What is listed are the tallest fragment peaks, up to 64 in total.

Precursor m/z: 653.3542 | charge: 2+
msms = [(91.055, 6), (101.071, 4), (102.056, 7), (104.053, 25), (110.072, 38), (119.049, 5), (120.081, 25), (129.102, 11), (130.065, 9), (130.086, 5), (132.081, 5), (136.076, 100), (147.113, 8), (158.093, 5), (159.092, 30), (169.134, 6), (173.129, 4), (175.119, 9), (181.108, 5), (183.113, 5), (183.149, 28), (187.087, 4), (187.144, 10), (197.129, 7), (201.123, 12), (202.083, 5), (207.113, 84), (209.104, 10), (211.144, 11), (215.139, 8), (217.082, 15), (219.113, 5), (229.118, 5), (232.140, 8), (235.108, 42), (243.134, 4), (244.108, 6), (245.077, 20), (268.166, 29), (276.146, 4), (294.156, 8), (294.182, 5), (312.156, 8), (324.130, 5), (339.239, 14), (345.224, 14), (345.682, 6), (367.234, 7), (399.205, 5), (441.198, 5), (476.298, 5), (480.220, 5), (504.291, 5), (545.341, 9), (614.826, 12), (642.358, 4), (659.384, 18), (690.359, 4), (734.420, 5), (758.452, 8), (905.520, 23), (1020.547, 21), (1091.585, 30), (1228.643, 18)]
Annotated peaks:
y1 147.113
y2 294.182
y6 734.420
b2 245.077
y1-18 129.102
y1-17 130.086
b4-18 441.198
a2 217.082
Imm-Q 101.071
Imm-E 102.056
Imm-F 120.081
Match: DELTILQQAFK
Chance of being right: 80%
Precursor neutral mass: 1304.694 Da

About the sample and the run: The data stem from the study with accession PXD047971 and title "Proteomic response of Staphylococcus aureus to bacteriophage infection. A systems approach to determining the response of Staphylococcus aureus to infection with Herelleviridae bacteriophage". The sample derives from Staphylococcus aureus. Experimental condition: strain: SA191REV (sequence type 239); material: cells; medium: LB. Protease used: trypsin. Instrument = Q Exactive HF.